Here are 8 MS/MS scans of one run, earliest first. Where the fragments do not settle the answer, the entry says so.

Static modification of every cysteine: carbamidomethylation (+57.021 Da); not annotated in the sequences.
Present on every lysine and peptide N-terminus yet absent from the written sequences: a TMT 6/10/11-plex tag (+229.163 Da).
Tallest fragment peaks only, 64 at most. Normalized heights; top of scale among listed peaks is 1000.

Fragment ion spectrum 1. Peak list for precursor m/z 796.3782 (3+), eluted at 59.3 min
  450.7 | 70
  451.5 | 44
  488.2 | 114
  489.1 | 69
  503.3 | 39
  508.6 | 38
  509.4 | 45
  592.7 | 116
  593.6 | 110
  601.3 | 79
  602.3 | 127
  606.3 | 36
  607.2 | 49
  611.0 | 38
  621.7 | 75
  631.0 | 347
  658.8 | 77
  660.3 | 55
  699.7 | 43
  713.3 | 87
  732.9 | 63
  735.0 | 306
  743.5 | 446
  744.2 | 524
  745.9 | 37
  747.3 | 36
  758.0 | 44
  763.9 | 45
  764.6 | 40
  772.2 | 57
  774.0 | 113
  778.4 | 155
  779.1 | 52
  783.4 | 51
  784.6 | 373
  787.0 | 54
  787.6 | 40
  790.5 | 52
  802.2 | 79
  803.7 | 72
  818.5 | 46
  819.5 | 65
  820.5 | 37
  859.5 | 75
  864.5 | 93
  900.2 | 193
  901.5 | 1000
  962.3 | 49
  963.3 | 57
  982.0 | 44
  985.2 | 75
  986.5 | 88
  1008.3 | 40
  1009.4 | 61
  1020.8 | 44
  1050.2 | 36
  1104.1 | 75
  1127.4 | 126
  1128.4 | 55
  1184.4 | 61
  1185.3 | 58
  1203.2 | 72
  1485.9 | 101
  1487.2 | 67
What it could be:
1. LEQ(+0.98)SNVPEGPGSGTGDESSGPR - 60%
2. LEQSN(+0.98)VPEGPGSGTGDESSGPR - 25%
3. another sequence or form - 15%
Same sequence; the site is what is uncertain.
Fragment annotation (first sequence): 503.3 y(5) | 592.7 b(9)(2+) | 601.3 b(3) | 602.3 y(13)(2+) | 631.0 y(14)(2+) | 713.3 b(12)(2+) | 735.0 y(16)-H2O(2+) | 744.2 y(16)(2+) | 747.3 y(7) | 901.5 b(6) | 962.3 y(10) | 986.5 b(18)(2+) | 1127.4 b(8) | 1128.4 b(8) iso1 | 1184.4 b(9)

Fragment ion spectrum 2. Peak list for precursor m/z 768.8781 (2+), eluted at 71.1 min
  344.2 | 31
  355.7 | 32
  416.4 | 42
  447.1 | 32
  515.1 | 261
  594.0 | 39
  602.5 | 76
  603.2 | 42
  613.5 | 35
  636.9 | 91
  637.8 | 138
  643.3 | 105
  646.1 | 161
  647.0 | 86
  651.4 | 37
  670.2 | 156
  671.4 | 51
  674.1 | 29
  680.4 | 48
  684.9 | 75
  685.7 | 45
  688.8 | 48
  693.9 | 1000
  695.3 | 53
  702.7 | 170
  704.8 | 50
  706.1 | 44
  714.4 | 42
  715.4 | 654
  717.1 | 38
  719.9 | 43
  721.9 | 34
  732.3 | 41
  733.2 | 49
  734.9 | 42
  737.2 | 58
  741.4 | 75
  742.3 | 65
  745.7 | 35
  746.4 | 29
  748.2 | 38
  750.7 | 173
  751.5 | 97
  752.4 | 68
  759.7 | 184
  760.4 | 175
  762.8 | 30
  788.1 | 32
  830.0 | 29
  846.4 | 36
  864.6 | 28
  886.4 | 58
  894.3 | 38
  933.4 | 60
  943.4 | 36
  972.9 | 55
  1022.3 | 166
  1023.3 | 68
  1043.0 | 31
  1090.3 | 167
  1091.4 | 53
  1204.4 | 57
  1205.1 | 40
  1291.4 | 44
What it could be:
1. DAVQQDGFNSLN - 99%
Fragment annotation: 447.1 y(4) | 515.1 b(3) | 643.3 b(4) | 748.2 y(7)-H2O | 759.7 precursor-H2O(2+) | 886.4 b(6) | 894.3 y(8) | 943.4 b(7) | 1022.3 y(9) | 1023.3 y(9) iso1 | 1090.3 b(8) | 1091.4 b(8) iso1 | 1204.4 b(9) | 1291.4 b(10)

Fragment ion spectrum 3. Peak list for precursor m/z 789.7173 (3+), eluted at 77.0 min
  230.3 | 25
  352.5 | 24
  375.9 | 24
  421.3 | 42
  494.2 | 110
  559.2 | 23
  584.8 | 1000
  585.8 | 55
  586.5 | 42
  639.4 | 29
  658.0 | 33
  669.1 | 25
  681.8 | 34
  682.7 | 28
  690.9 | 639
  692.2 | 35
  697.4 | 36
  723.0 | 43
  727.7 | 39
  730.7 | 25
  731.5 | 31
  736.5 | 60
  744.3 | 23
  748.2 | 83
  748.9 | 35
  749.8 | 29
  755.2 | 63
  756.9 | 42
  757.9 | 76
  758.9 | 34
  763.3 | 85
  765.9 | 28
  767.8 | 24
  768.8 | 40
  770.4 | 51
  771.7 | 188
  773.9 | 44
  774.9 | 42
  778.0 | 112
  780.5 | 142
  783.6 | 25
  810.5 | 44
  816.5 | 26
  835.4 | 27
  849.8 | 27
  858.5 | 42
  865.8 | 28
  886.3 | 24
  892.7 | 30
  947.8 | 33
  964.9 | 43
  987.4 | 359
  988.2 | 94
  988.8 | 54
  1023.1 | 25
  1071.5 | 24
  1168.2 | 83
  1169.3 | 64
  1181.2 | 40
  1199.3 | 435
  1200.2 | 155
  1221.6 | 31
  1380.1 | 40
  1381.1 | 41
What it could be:
1. AITAGSQEPDPPPEPMSEER - 90%
Fragment annotation: 494.2 b(8)(2+) | 584.8 y(10)(2+) | 690.9 y(12)(2+) | 697.4 b(12)(2+) | 748.2 y(6) | 755.2 y(13)(2+) | 858.5 b(7) | 987.4 b(8) | 988.2 b(8) iso1 | 1168.2 y(10) | 1169.3 y(10) iso1 | 1199.3 b(10) | 1200.2 b(10) iso1

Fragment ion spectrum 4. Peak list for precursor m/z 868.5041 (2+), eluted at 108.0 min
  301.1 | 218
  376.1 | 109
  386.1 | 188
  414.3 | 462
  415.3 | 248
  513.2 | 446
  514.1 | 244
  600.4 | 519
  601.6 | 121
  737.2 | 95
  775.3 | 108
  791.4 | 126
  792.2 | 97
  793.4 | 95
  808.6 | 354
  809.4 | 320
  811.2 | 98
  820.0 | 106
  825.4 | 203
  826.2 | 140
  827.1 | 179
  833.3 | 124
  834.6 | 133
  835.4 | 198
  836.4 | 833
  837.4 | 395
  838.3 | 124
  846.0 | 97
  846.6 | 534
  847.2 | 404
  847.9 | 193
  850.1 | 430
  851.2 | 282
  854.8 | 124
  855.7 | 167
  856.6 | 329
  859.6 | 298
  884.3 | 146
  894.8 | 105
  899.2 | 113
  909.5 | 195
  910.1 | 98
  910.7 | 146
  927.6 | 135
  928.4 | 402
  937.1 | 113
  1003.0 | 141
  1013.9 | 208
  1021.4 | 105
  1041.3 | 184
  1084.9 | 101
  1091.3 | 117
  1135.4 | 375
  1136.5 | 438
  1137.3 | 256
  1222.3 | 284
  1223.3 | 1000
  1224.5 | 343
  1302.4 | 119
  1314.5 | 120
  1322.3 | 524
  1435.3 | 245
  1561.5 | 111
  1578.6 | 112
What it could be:
1. ALVSPETPPTPGALR isolated at M+1 - 99%
Fragment annotation: 301.1 b(1) | 386.1 a(2) | 414.3 b(2) | 513.2 y(5) or b(3) | 600.4 b(4) | 601.6 b(4) iso1 | 791.4 y(8)-NH3 | 808.6 y(8) | 909.5 y(9) | 927.6 b(7) | 1021.4 y(10)-NH3 | 1135.4 y(11) | 1222.3 y(12) or b(10)

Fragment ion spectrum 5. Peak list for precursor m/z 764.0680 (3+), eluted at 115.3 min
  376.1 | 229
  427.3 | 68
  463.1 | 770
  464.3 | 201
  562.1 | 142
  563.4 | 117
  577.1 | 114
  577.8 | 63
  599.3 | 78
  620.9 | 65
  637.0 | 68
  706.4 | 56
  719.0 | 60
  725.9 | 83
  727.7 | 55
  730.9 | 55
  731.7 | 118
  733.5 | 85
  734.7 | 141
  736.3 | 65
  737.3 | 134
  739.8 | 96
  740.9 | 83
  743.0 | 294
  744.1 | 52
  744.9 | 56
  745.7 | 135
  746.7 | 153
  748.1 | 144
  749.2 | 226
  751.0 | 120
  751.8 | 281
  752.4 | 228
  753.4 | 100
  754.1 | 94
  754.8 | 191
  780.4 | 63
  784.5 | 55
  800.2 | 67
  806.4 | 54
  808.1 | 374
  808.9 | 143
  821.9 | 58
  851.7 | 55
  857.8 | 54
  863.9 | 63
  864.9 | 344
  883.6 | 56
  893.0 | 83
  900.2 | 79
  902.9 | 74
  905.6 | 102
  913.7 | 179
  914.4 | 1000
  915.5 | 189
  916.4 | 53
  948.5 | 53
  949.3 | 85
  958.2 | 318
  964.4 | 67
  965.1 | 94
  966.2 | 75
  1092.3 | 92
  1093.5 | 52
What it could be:
1. YLAGCGLQSCQM(+15.99)LVSK isolated at M+1 - 75%
2. YLAGCGLQ(+0.98)SCQM(+15.99)LVSK - 20%
A deamidated peptide is hard to tell from a heavier isotope of the unmodified one.
Fragment annotation (first sequence): 376.1 y(1) | 463.1 y(2) | 464.3 y(2) iso1 | 562.1 y(3) | 577.1 b(3) | 599.3 y(8)(2+) | 734.7 b(11)(2+) | 808.1 b(12)(2+) | 914.4 b(14)(2+) | 964.4 b(7) | 1092.3 b(8)

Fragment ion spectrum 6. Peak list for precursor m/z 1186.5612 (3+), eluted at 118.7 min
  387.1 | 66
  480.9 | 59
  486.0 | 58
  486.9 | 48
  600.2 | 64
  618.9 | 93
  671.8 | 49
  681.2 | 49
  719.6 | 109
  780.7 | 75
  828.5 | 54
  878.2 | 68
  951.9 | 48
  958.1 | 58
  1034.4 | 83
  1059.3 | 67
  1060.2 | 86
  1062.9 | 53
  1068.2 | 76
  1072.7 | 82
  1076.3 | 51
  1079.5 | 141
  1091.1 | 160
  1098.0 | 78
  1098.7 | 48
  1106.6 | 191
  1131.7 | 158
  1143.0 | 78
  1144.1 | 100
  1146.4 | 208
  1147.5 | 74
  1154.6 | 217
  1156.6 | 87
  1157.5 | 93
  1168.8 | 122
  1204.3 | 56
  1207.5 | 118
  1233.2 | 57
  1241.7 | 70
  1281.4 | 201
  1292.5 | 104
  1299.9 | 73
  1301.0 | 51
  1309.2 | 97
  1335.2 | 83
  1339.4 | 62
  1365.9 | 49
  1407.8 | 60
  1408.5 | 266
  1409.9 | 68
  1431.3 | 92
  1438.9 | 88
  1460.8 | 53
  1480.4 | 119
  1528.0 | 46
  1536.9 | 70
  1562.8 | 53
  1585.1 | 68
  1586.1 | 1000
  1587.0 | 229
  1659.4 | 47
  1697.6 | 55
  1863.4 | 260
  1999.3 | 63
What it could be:
1. SSDASSESVQTVSQM(+15.99)EVQSLTATSEAAN(+0.98)VPDR - 35%
2. SSDASSESVQTVSQM(+15.99)EVQ(+0.98)SLTATSEAANVPDR - 25%
3. SSDASSESVQTVSQ(+0.98)M(+15.99)EVQSLTATSEAANVPDR - 20%
4. SSDASSESVQTVSQM(+15.99)EVQSLTATSEAANVPDR isolated at M+1 - 5%
5. another sequence or form - 15%
A deamidated peptide is hard to tell from a heavier isotope of the unmodified one.
Fragment annotation (first sequence): 387.1 y(3) | 1060.2 y(10) | 1076.3 y(20)(2+) | 1079.5 b(9) | 1098.0 b(19)-H2O(2+) | 1131.7 y(11) | 1154.6 b(20)-H2O(2+) | 1207.5 b(10) | 1407.8 b(12) | 1408.5 b(25)(2+) | 1536.9 b(28)(2+) | 1586.1 b(29)(2+)

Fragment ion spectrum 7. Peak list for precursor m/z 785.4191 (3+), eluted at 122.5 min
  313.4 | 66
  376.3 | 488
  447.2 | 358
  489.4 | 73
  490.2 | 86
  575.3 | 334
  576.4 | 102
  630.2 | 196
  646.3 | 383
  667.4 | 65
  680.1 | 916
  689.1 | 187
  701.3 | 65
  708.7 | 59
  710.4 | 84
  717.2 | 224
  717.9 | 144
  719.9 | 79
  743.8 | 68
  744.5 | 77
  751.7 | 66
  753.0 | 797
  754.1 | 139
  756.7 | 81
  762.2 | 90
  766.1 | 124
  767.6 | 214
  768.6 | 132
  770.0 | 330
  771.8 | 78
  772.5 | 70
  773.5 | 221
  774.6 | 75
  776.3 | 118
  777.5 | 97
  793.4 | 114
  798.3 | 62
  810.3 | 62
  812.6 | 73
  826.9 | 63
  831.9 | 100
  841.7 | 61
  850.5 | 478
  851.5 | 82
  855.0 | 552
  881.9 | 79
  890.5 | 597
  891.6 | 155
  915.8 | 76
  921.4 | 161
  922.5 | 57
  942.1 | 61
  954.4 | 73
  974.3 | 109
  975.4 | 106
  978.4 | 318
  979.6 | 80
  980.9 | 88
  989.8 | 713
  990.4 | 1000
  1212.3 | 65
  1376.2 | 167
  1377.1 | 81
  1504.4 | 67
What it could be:
1. AVVN(-17.03)GYSASDTVGAGFAQAK - 65%
2. another sequence or form - 35%
Fragment annotation: 376.3 y(1) | 447.2 y(2) | 575.3 y(3) | 576.4 y(3) iso1 | 630.2 b(11)-H2O(2+) | 646.3 y(4) | 689.1 b(12)(2+) | 717.2 b(13)(2+) or y(13)-H2O(2+) | 743.8 b(14)-H2O(2+) | 753.0 b(14)(2+) | 770.0 y(14)(2+) | 776.3 y(5)-NH3 | 793.4 y(5) | 798.3 b(6)-H2O | 850.5 y(6) | 855.0 b(16)(2+) | 890.5 b(17)(2+) | 921.4 y(7) | 922.5 y(7) iso1 | 954.4 b(18)(2+) | 974.3 b(8) | 978.4 y(8) | 979.6 y(8) iso1 | 980.9 b(19)-H2O(2+) | 990.4 b(19)(2+)

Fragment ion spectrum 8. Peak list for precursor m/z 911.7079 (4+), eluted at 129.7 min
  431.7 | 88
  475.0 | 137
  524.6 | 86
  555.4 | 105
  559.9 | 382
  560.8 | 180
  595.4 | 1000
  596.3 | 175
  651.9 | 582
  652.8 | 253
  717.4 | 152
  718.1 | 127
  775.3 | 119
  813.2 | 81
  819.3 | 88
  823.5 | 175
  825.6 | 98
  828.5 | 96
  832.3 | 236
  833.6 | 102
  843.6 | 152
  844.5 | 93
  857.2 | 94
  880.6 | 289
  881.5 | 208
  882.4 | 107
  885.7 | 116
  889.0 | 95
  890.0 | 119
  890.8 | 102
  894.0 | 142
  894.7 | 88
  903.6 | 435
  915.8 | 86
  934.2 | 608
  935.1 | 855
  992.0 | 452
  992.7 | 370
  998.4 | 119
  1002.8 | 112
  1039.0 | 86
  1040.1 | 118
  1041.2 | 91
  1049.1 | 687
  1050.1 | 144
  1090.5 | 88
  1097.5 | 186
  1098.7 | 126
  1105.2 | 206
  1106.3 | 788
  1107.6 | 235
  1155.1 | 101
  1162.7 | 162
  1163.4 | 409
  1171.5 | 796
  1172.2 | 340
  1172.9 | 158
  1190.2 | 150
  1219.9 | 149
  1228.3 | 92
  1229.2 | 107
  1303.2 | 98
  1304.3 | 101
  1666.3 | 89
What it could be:
1. GAESAESADAAIMNNDPNFTETIDESKK isolated at M+1 - 35%
2. GAESAESADAAIMNNDPN(+0.98)FTETIDESKK - 20%
3. another sequence or form - 45%
Fragment annotation (first sequence): 559.9 b(10)(2+) | 595.4 b(11)(2+) | 651.9 b(12)(2+) | 828.5 y(10)(2+) | 885.7 y(11)(2+) | 889.0 b(16)(2+) | 934.2 y(12)(2+) | 1171.5 y(16)(2+) or b(11)-H2O

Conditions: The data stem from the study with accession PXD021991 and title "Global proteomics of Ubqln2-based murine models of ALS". The study covers Homo sapiens and Mus musculus. The study asks how loss or mutation of the proteasome shuttle UBQLN2, linked to familial ALS/FTD, changes the proteome of mouse neural tissue. This dataset is one TMT10-plex of hippocampus from Ubqln2 knockout and wild-type littermate male mice. It was split into 12 high-pH reversed-phase fractions, each analysed by SPS-MS3. Recorded for this sample: material: hippocampus; tmt channels: Ubqln2 knockout and wild type littermates mixed; method: TMT10-plex SPS-MS3, Orbitrap Fusion; fraction: 6. Digested with trypsin. Peptide fragmentation: CID. MS2 resolution: low (0.5 m/z tolerance).